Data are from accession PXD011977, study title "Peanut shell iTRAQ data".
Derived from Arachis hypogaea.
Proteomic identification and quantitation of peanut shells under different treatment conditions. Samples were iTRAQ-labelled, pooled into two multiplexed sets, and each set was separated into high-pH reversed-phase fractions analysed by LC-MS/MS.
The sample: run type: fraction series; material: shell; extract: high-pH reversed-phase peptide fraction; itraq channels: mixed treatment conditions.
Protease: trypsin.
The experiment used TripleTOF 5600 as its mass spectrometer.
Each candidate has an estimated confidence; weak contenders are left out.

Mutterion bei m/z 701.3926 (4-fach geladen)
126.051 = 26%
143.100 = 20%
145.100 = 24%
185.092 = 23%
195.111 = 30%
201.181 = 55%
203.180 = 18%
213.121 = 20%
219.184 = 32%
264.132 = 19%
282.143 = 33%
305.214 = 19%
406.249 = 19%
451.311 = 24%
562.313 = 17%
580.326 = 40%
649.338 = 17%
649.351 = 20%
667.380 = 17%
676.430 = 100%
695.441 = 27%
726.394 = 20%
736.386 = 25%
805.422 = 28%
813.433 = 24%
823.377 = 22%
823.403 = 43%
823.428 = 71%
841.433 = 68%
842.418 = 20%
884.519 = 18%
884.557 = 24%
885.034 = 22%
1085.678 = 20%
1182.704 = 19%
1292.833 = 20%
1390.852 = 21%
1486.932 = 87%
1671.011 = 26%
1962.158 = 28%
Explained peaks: y1 +K[iTRAQ8plex] = 451.311, y3 +PQ = 676.430, y6 +PSK[iTRAQ8plex] = 1292.833, y7^2 +P = 695.441, y8 +P = 1486.932, y10 +PS = 1671.011, y11^2 +P = 884.519, y13 +PP = 1962.158, b3 +[iTRAQ8plex]-TSS = 580.326, b6 +SSS = 841.433, b3-H2O = 562.313, b4-H2O = 649.351, b5-H2O = 736.386, b6-H2O = 823.403, a6 = 813.433, internal SP = 185.092, intact tag = 305.214
Rank 1: [iTRAQ8plex]-TSSSSSPPPPSPPPSK[iTRAQ8plex]PQK[iTRAQ8plex]
Estimated confidence: firm
Molecular formula: C103[13C]21H204N31[15N]3O38 | Monoisotopic mass: 2801.5691 Da | Error: -9.9 ppm | Matched intensity: 50% | Bond coverage: 9 of 18 | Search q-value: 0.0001 | Taxon: Arachis hypogaea | Neutral mass: 2801.541 Da | Stretches of unproven order: T1-S3, P10-S11, P14-K16, P17-Q18